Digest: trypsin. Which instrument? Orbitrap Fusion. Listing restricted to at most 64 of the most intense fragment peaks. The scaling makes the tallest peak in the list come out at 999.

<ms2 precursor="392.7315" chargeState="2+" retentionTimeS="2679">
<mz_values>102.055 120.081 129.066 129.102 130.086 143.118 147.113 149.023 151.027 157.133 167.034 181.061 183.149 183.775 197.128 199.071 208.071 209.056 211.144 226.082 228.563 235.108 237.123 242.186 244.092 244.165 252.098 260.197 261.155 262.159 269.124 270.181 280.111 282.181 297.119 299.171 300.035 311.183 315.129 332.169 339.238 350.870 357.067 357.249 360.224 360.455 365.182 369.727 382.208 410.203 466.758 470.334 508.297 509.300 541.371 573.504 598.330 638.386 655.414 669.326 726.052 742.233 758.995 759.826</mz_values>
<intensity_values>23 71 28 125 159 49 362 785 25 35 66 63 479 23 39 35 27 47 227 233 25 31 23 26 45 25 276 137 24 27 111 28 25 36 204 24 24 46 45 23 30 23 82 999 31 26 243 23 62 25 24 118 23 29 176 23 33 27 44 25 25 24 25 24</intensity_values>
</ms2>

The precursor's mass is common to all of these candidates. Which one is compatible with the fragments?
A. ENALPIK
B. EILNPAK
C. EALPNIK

It's A: ENALPIK. The matched b and y ions number 8 for A, 2 for B and 3 for C.

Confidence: firm
Peak labels: 102.055 (a1); 129.102 (y1-H2O); 130.086 (y1-NH3); 147.113 (y1); 183.149 (int(LP-CO)); 211.144 (int(LP)); 226.082 (b2-H2O); 242.186 (y2-H2O); 244.092 (b2); 260.197 (y2); 282.181 (int(ALP)); 297.119 (b3-H2O); 299.171 (int(NAL)); 315.129 (b3); 339.238 (y3-H2O); 357.249 (y3); 410.203 (b4-H2O); 470.334 (y4); 541.371 (y5); 638.386 (y6-NH3); 655.414 (y6)